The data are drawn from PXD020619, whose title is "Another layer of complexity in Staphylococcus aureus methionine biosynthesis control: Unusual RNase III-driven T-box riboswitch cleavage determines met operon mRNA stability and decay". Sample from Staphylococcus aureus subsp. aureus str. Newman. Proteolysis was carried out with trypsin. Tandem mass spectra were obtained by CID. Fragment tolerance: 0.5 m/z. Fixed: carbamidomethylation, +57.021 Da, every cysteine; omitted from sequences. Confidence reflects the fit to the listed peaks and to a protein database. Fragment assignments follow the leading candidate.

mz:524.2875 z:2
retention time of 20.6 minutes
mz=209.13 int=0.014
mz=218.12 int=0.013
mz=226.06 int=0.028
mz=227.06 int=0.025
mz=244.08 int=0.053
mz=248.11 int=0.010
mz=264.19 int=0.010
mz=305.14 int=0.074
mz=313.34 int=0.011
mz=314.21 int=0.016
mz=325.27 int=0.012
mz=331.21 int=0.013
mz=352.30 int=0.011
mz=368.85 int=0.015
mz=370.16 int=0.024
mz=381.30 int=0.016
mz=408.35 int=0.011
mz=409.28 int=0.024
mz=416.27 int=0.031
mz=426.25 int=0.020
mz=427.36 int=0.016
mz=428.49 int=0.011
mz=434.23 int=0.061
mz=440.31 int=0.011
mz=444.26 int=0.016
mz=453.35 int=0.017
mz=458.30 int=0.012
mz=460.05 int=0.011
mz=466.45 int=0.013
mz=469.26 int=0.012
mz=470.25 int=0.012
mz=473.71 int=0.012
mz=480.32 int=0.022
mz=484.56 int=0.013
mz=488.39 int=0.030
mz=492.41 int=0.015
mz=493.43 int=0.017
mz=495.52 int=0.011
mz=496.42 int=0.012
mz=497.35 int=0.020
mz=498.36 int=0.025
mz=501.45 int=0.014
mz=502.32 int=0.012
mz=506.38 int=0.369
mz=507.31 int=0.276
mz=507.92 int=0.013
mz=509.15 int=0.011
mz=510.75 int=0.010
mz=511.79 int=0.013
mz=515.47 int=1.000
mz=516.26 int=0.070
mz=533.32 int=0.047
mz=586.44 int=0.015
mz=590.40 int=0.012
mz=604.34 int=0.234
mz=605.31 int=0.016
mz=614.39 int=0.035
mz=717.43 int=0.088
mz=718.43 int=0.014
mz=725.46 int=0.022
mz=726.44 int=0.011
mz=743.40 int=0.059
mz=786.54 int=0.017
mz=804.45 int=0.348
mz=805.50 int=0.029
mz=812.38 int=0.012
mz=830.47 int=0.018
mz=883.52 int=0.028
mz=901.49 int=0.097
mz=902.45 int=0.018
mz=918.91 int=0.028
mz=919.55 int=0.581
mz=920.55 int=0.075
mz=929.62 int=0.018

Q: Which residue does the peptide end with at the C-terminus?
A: Lysine, written K.

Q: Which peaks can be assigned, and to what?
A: 305.14 is y3 | 434.23 is y4 | 533.32 is y5 | 604.34 is y6 | 717.43 is y7 | 804.45 is y8 | 919.55 is y9 | 244.08 is b2 | 614.39 is b6 | 743.40 is b7 | 901.49 is b9 | 226.06 is b2-H2O | 497.35 is b5-H2O | 498.36 is b5-NH3 | 725.46 is b7-H2O | 883.52 is b9-H2O | 515.47 is prec-H2O++ | 605.31 is y6 13C | 718.43 is y7 13C | 805.50 is y8 13C | 920.55 is y9 13C

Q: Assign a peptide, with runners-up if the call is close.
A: KDSIAVESAK (confident)

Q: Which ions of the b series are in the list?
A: b2, b6, b7 and b9.

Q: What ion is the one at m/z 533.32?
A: At m/z 533.32 the ion is y5, which denotes the last 5 residues (VESAK), charge 1+.

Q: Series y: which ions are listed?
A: y3, y4, y5, y6, y7, y8 and y9.